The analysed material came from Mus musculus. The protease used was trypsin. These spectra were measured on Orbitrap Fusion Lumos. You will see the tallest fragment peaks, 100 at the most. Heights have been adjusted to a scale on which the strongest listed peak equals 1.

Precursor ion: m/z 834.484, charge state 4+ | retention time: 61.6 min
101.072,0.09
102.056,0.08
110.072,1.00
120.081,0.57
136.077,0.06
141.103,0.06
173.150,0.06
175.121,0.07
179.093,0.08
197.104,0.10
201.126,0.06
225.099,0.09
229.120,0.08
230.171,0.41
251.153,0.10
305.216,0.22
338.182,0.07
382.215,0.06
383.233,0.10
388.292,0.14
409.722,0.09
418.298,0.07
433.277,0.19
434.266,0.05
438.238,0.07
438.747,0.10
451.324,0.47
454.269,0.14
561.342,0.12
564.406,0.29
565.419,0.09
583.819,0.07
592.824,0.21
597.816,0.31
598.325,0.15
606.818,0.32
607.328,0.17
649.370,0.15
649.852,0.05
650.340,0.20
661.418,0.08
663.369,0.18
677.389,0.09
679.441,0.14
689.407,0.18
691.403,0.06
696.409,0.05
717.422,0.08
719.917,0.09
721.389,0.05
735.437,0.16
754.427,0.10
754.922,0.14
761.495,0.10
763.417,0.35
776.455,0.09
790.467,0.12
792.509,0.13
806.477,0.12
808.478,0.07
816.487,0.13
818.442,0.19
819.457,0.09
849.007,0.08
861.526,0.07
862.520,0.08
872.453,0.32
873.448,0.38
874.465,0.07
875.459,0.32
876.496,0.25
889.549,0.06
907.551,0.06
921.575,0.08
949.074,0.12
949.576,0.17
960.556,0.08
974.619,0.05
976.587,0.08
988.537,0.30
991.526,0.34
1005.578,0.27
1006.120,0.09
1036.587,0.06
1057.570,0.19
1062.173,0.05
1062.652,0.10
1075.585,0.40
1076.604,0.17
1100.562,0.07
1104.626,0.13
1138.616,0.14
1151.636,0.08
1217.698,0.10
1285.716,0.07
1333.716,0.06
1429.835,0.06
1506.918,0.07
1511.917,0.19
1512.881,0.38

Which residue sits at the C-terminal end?
Lysine, i.e. K.

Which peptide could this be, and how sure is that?
(+304.21)-QQQEGLSHLISIIK(+304.21)DDLEDIK(+304.21)
Est. probability: 0.99

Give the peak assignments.
101.072 Imm-Q | 102.056 Imm-E | 110.072 Imm-H | 305.216 whole tag | 433.277 b1+ | 451.324 y1+ | 561.342 b2+ | 564.406 y2+ | 597.816 b8-H2O++ | 606.818 b8++ | 661.418 y3-H2O+ | 663.369 b9++ | 679.441 y3+ | 689.407 b3+ | 719.917 b10++ | 754.427 b11-H2O++ | 754.922 b11-NH3++ | 763.417 b11++ | 776.455 internal-IK(+304.21)DD | 790.467 y4-H2O+ | 808.478 y4+ | 818.442 b4+ | 849.007 y9++ | 875.459 b5+ | 876.496 b13++ | 921.575 y5+ | 949.074 y11++ | 949.576 y11++ isotope | 960.556 a6+ | 988.537 b6+ | 1036.587 y6+ | 1057.570 b7-H2O+ | 1062.173 y13++ | 1075.585 b7+ | 1151.636 y7+

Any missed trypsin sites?
Yes, 1: after K14.

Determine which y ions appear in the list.
y1, y2, y3, y4, y5, y6, y7, y9, y11 and y13.

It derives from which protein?
Nuclear pore complex protein Nup54 (Nup54, Q8BTS4), residues 472 to 492.